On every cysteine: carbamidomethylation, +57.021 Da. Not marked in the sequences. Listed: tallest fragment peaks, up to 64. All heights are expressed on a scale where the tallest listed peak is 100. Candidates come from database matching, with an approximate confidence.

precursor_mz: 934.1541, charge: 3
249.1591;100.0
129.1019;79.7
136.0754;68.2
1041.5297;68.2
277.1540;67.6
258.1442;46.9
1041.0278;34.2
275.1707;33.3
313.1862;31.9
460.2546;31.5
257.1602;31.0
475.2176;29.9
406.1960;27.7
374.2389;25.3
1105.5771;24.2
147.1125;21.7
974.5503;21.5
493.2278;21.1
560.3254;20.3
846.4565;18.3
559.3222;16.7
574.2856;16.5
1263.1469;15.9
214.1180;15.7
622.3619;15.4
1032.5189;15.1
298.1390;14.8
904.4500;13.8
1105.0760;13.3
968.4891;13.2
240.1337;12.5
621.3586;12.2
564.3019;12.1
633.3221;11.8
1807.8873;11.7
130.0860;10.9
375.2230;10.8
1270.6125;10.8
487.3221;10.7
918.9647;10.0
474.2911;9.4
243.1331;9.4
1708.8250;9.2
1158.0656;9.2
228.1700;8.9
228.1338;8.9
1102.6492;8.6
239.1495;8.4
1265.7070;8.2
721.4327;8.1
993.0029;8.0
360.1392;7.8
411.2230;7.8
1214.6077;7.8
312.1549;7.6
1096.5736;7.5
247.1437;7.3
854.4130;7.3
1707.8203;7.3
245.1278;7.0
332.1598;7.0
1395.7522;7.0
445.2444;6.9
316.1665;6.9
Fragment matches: a2 at 249.1591 | y1-H2O at 129.1019 | imm. Y at 136.0754 | y17++ M+1 at 1041.5297 | b2 at 277.1540 | y2-NH3 at 258.1442 | y17++ at 1041.0278 | y2 at 275.1707 | y2-H2O at 257.1602 | b4-H2O at 475.2176 | b3 at 406.1960 | y3 at 374.2389 | y18++ M+1 at 1105.5771 | y1 at 147.1125 | y8 at 974.5503 | b4 at 493.2278 | y7 at 846.4565 | b5-H2O at 574.2856 | y17-NH3++ at 1032.5189 | y18++ at 1105.0760 | y1-NH3 at 130.0860 | y4 at 487.3221 | y15++ at 918.9647 | int. LE at 243.1331 | int. VK at 228.1700 | int. VQ at 228.1338 | y9 at 1102.6492 | y10 at 1265.7070 | int. TEE at 360.1392 | int. PF at 245.1278 | int. PFA at 316.1665
Leading candidate: YLESVKPFANQEEYKKTEEIVQK (very high)
Modifications: none
Bond coverage: 14 of 22
Protein match: Peroxisomal carnitine O-octanoyltransferase (CROT, Q9UKG9)
Residues whose order the peaks leave open: Y1-L2, P7-F8, A9-E13, T17-E19

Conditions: The sample was prepared from Homo sapiens. Experimental condition: clinical group: histologically normal; time: fetal; material: liver; extract: basic reversed-phase peptide fractionation; method: basic reversed-phase fractionation, LTQ Orbitrap Elite; fraction: 15. Digestion of the proteins employed trypsin. The fragmentation method was HCD.